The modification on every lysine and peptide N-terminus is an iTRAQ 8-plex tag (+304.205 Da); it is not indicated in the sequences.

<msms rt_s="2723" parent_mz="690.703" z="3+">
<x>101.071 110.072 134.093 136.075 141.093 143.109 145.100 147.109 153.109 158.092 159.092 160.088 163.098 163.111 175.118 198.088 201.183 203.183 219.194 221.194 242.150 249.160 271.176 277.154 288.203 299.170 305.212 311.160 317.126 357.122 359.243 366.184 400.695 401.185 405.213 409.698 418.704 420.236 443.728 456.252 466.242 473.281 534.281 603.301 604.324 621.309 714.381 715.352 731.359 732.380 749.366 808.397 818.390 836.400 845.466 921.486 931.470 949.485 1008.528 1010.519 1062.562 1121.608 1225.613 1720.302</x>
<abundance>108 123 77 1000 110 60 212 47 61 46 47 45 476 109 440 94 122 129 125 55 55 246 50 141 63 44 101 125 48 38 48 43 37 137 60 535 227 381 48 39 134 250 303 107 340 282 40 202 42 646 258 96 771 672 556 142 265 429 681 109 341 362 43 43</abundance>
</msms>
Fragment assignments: imm(Y) = 136.075, b5-H2O = 818.390, y8 = 1008.528, b5 = 836.400, y6 = 732.380, y7 = 845.466, y1 = 175.118, b6 = 949.485, b1 = 420.236, y9 = 1121.608, b7 = 1062.562, y5 = 604.324, b2 = 534.281, b3 = 621.309, b6-H2O = 931.470, b4 = 749.366, y4 = 473.281, internal LY-CO = 249.160, y6-NH3 = 715.352, a6 = 921.486, internal LY = 277.154, imm(Q) = 101.071, b3-H2O = 603.301, tag ion = 305.212, y2 = 288.203, internal YLQ = 405.213, internal LQ = 242.150, y2-NH3 = 271.176, internal MNA = 317.126, y3 = 359.243, y1-NH3 = 158.092, internal NAL = 299.170, b8 = 1225.613, b4-H2O = 731.359, y4-NH3 = 456.252
What it could be: {"DNSQSILYLQMNALR": "confident"}
PTMs: only the fixed ones
Calculated monoisotopic mass: 2069.0882 Da
Explained intensity: 73%
Bond coverage: 14 of 14
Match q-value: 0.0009
Stretches of unproven order: none

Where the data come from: Sample details: organism: Mus musculus; strain: C57BL/6; material: circulating small extracellular vesicles from blood; extract: ultracentrifugation-purified small extracellular vesicles, tryptic peptides; diet: control diet and high fat diet samples mixed (iTRAQ). Protease used: trypsin. Run on Q Exactive.